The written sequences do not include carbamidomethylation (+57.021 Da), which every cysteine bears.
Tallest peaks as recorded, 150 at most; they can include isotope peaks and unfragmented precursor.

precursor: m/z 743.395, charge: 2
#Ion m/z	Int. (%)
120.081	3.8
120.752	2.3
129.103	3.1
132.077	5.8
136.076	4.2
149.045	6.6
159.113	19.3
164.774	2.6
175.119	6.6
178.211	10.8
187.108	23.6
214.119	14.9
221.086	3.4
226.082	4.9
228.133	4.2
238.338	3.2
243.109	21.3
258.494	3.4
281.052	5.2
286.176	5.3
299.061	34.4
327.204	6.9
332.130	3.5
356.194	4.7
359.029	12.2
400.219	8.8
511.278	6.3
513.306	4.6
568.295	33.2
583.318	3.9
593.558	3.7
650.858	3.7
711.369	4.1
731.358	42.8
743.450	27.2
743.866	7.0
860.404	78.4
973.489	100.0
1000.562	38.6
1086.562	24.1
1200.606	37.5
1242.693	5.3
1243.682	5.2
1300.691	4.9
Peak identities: 175.119 is y1 +R; 511.278 is y5; 568.295 is y6 +G; 731.358 is y7 +Y; 860.404 is y8 +E; 973.489 is y9 +L; 1086.562 is y10 +L; 1200.606 is y11 +N; 187.108 is b2 +SV; 286.176 is b3 +V; 400.219 is b4 +N; 513.306 is b5 +L; 159.113 is a2; 214.119 is internal VN; 228.133 is internal NL; 327.204 is internal VNL; 136.076 is imm Y
Sequence: SVVNLLEYGGAHAR, very strong, 99%
Modifications: none | Chemical formula: C65H104N20O20 | Theoretical neutral mass: 1484.7736 Da | Intensity explained: 64% | Cleavages seen: 9 of 13 | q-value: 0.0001 | Protein: Vacuolar protein sorting-associated protein 45 (LOC113495991, A0A7E5VR75) | Location: 426-439 | Protein's organism: Trichoplusia ni

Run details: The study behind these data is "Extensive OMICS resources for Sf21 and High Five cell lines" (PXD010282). Organisms in this study: Spodoptera frugiperda and Trichoplusia ni. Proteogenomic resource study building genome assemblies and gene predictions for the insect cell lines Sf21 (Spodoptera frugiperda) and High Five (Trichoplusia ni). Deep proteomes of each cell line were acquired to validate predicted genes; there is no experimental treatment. Digested with trypsin. Where isotope peaks gave a fragment's charge, it was converted to its singly charged m/z.